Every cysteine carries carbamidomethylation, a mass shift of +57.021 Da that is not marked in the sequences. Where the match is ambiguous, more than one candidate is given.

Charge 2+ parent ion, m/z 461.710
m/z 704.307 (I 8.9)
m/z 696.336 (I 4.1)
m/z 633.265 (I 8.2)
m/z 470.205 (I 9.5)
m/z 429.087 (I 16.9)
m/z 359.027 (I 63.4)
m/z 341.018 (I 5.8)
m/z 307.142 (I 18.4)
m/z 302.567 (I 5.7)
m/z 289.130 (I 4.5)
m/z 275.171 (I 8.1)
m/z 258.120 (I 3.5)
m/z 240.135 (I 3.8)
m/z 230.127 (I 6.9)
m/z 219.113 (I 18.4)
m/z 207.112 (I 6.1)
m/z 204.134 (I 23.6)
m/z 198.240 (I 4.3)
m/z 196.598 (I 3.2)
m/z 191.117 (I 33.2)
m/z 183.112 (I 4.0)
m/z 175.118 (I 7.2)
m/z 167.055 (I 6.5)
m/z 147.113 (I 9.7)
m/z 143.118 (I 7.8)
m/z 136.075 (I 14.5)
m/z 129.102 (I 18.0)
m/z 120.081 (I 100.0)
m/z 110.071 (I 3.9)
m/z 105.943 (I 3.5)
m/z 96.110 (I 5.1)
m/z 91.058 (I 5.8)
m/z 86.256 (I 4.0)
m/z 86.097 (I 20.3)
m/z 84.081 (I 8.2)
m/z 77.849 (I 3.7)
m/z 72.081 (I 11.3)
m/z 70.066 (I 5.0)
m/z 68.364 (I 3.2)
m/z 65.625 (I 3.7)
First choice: FAAYYCK
Reliability: 99%
PTMs: only the fixed ones | Calculated monoisotopic mass: 921.4055 Da | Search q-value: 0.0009 | Protein match: Rieske domain-containing protein (ASPBRDRAFT_200894, A0A1L9U4J5) | Protein positions: 499-505 | Species: Aspergillus brasiliensis | Measured neutral mass: 921.405 Da | Order not fixed by the main ion series: F1-A2
Annotation:
120.081  Imm-F
191.117  a2
219.113  b2
307.142  y2
129.102  y1-H2O
136.075  Imm-Y
147.113  y1
470.205  y3
704.307  y5
633.265  y4
84.081  Imm-K-NH3

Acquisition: The specimen is from Aspergillus brasiliensis CBS 101740. Sample conditions: strain: CBS 101740; material: conidia; treatment: untreated control; dose: 0 J/cm2. For digestion, trypsin was used. Analysis was carried out on Q Exactive HF.